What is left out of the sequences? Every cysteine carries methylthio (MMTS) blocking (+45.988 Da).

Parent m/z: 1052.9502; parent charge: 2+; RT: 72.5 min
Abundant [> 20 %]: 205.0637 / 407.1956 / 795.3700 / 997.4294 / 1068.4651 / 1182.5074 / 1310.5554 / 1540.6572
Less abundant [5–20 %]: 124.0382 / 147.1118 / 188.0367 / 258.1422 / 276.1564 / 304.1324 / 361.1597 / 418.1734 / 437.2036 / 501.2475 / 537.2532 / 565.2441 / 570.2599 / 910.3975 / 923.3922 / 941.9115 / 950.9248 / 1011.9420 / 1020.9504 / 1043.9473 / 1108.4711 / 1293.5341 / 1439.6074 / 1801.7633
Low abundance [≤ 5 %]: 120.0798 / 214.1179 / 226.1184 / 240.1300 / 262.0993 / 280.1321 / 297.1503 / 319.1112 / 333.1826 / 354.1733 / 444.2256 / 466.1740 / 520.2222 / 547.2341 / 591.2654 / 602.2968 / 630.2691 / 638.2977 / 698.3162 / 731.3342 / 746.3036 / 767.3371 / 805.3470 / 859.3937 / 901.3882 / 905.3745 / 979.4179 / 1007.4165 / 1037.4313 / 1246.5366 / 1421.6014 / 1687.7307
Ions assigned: 147.1118 = y1 +K; 276.1564 = y2 +E; 407.1956 = y3 +M; 570.2599 = y4 +Y; 698.3162 = y5 +Q; 795.3700 = y6 +P; 910.3975 = y7 +D; 997.4294 = y8 +S; 1068.4651 = y9 +A; 1182.5074 = y10 +N; 1439.6074 = y12 +EQ; 1540.6572 = y13 +T; 1687.7307 = y14 +F; 1801.7633 = y16 +GG; 901.3882 = y16++; 950.9248 = y17++ +V; 205.0637 = b2 +GM[Oxidation]; 304.1324 = b3 +V; 418.1734 = b5 +GG; 565.2441 = b6 +F; 923.3922 = b9 +TEQ; 1037.4313 = b10 +N; 1108.4711 = b11 +A; 258.1422 = y2-H2O; 979.4179 = y8-H2O; 1293.5341 = y11-NH3; 1421.6014 = y12-H2O; 941.9115 = y17-H2O++; 501.2475 = b6-CH4SO; 547.2341 = b6-H2O; 602.2968 = b7-CH4SO; 731.3342 = b8-CH4SO; 859.3937 = b9-CH4SO; 905.3745 = b9-H2O; 1246.5366 = b13-CH4SO; 1020.9504 = precursor-CH4SO++; 1043.9473 = precursor-H2O++; 214.1179 = VGG internal; 226.1184 = PQ internal; 520.2222 = PQYM internal; 120.0798 = imm(F)
Matches: {"GM[Oxidation]VGGFTEQNASDPQYMEK": "99%"}
PTMs: oxidation on M2
Precursor neutral mass: 2103.886 Da
Residues whose order the peaks leave open: G1-M2, E8-Q9

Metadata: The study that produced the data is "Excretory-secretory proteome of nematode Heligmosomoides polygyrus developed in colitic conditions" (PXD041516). The sample under study is from Heligmosomoides polygyrus bakeri. The sample: material: excretory-secretory products; time: L4 stage (6 days post infection). The peptides result from digestion with trypsin. Acquisition was done on LTQ Orbitrap Elite.